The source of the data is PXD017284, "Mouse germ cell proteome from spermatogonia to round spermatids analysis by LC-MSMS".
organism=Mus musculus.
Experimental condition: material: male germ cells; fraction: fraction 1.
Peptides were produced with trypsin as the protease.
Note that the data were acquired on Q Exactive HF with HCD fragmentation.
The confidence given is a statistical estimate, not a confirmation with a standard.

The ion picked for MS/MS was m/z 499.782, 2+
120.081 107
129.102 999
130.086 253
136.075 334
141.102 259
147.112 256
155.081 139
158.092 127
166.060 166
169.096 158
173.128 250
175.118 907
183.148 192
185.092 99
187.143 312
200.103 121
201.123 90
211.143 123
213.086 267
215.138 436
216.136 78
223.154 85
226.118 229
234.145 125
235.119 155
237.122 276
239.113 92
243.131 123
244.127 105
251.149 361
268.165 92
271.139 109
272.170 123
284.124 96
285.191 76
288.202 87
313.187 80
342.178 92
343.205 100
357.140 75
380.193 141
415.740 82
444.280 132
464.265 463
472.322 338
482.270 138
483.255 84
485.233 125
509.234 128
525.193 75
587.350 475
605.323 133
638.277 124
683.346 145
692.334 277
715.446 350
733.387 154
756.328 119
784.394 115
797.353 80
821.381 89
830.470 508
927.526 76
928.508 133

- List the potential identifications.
  * APDKDAILR, 0.99

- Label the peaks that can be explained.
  {"a2": 141.102, "y1-NH3": 158.092, "b2": 169.096, "y1": 175.118, "b3": 284.124, "y2": 288.202, "y7²⁺": 415.740, "y8²⁺": 464.265, "y4": 472.322, "b5-H2O": 509.234, "y5": 587.350, "y6": 715.446, "y7": 830.470, "y8": 927.526}